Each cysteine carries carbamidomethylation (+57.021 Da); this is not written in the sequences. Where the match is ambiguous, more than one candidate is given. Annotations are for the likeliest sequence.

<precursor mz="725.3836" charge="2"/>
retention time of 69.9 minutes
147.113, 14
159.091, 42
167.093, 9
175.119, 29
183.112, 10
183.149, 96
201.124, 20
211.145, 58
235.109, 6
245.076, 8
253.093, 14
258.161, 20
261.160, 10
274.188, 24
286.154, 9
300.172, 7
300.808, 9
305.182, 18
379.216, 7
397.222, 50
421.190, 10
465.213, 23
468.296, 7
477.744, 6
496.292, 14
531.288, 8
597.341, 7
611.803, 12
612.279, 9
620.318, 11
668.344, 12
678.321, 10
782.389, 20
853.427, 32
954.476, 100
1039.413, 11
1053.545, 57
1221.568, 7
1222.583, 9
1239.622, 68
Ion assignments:
175.119 y1
274.188 y2
531.288 y4
668.344 y5
782.389 y6
853.427 y7
954.476 y8
477.744 y8++
1053.545 y9
1239.622 y10
620.318 y10++
211.145 b2
397.222 b3
496.292 b4
597.341 b5
611.803 y10-NH3++
379.216 b3-H2O
183.149 a2
468.296 a4
183.112 int VT-H2O
201.124 int VT
258.161 int WV-CO
286.154 int WV
300.172 int IW
159.091 imm W
Candidates: {"PIWVTANHQEVR": "secure, 99%"}
Formula: C65H100N20O18
Precursor error: +0.1 ppm
Backbone bonds with an ion: 9 of 11
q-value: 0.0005
Species: Rattus norvegicus
Measured neutral mass: 1448.753 Da
Peptide ends: one end was not made by the enzyme

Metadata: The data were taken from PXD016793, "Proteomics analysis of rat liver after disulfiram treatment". The origin of the sample is Rattus norvegicus. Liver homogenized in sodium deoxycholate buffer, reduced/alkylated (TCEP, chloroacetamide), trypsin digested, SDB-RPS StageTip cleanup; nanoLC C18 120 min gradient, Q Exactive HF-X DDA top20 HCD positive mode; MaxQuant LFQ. Conditions of this sample: strain: Sprague-Dawley; material: liver; treatment: disulfiram; dose: 100 mg/kg body weight; medium: standard diet; time: 12 weeks. Proteins were subjected to digestion with trypsin. Fragmentation = HCD.